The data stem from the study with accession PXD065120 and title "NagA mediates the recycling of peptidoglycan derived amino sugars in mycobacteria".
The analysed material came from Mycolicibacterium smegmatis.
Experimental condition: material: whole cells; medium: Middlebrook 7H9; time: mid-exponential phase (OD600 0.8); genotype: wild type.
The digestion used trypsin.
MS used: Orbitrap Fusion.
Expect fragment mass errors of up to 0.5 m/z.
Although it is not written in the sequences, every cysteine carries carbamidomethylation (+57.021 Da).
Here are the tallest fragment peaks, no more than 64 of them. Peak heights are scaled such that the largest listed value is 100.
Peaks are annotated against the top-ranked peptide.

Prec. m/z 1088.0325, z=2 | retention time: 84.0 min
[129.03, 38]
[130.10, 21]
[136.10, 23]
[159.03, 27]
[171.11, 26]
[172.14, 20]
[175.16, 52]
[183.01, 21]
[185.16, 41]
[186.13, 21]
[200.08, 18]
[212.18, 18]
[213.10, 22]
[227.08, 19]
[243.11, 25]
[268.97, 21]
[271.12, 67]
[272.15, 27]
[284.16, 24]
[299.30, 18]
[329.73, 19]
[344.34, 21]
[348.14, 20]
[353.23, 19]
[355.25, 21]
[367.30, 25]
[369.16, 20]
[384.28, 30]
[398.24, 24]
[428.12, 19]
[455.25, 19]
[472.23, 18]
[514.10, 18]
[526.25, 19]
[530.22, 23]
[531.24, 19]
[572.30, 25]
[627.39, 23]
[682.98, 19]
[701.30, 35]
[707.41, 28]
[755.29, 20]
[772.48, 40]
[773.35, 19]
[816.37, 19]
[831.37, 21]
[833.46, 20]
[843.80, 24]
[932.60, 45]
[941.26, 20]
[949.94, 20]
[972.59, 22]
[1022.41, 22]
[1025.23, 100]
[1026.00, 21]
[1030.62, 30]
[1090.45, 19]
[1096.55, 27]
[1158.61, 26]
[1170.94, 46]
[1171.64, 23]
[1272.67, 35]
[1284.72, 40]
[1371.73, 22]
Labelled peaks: y1 (175.16), y7 (701.30), y8 (772.48), y10 (972.59), y11 (1158.61), y12 (1272.67), y13 (1371.73), b2 (172.14), b3 (271.12), b4 (384.28), y6-NH3 (627.39), b4-NH3 (367.30), b5-NH3 (530.22), a3 (243.11), Imm-Y (136.10), Imm-W (159.03), y8 isotope (773.35)
Best match: NGVLYAGEVNWEAAGLGGQNR
Est. probability: 99%
Alternatives: none close
Modifications: none
Monoisotopic mass: 2174.0505 Da
Share of listed intensity explained: 30%
Bonds covered: 10 of 20
Protein match: Ribonuclease E (rne, A0R152)
Protein positions: 453-473
Stretches of unproven order: N1-G2, Y5-E8, E12-A13, G15-N20